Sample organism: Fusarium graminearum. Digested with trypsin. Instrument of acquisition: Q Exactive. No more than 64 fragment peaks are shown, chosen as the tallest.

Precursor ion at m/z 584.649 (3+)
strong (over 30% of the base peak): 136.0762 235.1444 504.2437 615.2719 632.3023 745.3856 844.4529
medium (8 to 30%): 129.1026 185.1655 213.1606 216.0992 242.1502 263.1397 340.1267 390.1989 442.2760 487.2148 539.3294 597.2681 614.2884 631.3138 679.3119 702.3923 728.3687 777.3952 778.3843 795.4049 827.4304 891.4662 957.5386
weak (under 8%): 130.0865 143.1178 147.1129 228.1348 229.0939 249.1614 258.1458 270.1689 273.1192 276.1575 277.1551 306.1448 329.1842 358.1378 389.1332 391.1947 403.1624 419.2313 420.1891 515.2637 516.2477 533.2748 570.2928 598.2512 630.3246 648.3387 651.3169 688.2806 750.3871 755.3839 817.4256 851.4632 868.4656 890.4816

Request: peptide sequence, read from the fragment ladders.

A precursor at m/z 584.649 with charge 3+ means a neutral mass of 1750.925 Da.

y-ion series, C-terminus onward, starting at 19.018 (water plus a proton):
y1 147.1129: +128.0951 = K
y2 276.1575: +129.0446 = E
y3 390.1989: +114.0414 = N
y4 504.2437: +114.0448 = N
y5 632.3023: +128.0586 = Q
y6 745.3856: +113.0833 = L/I
y7 844.4529: +99.0673 = V
y8 957.5386: +113.0857 = L/I
Delta (MH+ - last y): 794.39 = a gap that this step does not resolve

For the b series, read from the N-terminus and start from a proton (1.007):
b2 263.1397: +262.1324 = a gap that fits V + Y (order open)
b ion 648.3387: +385.1990 = a gap that this step does not resolve
b ion 795.4049: +147.0662 = F

These steps get as far as {262.1324}{385.1990}FLVLQNNEK, leaving the gaps open. Any L could be I.

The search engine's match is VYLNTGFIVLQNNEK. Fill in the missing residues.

- VY: calculated 262.132, observed 262.1324
- LNTG: calculated 385.196, observed 385.1990
Whole peptide: calculated 1750.925 Da, measured 1750.925.

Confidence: 0.99
Ion assignments: 129.1026: y1-H2O, 130.0865: y1-NH3, 136.0762: imm. Y, 147.1129: y1, 185.1655: internal-IV-CO, 213.1606: internal-IV, 216.0992: internal-NT, 228.1348: internal-LN, 229.0939: internal-NN, 235.1444: a2, 242.1502: internal-LQ, 249.1614: internal-YL-CO, 258.1458: y2-H2O, 263.1397: b2, 273.1192: internal-NTG, 276.1575: y2, 277.1551: internal-YL, 306.1448: internal-TGF, 329.1842: internal-LNT, 340.1267: internal-NNE-H2O, 358.1378: internal-NNE, 390.1989: y3, 419.2313: internal-TGFI, 420.1891: internal-NTGF, 487.2148: y4-NH3, 504.2437: y4, 614.2884: y5-H2O, 615.2719: y5-NH3, 630.3246: b6-H2O, 631.3138: b6-NH3, 632.3023: y5, 648.3387: b6, 745.3856: y6, 777.3952: b7-H2O, 778.3843: b7-NH3, 795.4049: b7, 827.4304: y7-NH3, 844.4529: y7, 890.4816: b8-H2O, 891.4662: b8-NH3, 957.5386: y8